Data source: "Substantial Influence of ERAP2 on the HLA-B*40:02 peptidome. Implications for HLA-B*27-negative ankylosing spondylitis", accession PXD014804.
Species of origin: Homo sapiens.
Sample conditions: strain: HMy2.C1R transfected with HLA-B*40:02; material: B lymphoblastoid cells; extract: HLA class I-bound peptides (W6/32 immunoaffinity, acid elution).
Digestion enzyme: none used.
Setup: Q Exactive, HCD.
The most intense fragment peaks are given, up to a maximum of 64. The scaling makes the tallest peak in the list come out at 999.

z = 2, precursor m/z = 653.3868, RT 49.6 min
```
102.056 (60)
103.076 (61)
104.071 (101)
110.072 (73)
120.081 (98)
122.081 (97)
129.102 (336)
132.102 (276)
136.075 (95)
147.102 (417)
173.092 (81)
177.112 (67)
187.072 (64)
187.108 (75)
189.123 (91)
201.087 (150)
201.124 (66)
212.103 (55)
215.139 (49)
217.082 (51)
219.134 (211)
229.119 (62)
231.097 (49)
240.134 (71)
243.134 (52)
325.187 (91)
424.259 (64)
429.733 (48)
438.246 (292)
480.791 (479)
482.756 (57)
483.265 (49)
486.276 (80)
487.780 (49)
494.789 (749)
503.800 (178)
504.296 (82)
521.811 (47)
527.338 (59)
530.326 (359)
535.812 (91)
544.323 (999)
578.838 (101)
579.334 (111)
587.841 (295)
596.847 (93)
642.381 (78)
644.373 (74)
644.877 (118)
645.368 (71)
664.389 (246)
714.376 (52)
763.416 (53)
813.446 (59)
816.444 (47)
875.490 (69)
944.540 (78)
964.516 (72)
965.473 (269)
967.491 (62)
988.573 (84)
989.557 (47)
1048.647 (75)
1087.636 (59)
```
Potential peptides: {"KELRHPNIVSL": 0.99}
Molecular formula: C58H100N18O16
Calculated monoisotopic mass: 1304.7565 Da
Intensity explained: 53%
Source protein: Cyclin-dependent kinase 1 (CDK1, P06493)
Protein's organism: Homo sapiens
Matched peaks:
immonium E: 102.056
immonium H: 110.072
y1: 132.102
int. VS: 187.108
y2-H2O: 201.124
int. PN: 212.103
int. EL-CO: 215.139
y2: 219.134
b2-H2O: 240.134
int. EL: 243.134
int. PNI: 325.187
int. PNIV: 424.259
b7-NH3++: 429.733
b7++: 438.246
b8-NH3++: 486.276
b8++: 494.789
b9-NH3++: 535.812
b9++: 544.323
b10-H2O++: 578.838
b10-H2O++ 13C: 579.334
b10++: 587.841
y6: 642.381
precursor-H2O++: 644.373
precursor-NH3++: 644.877
b5: 664.389
b7: 875.490
b8: 988.573
b9: 1087.636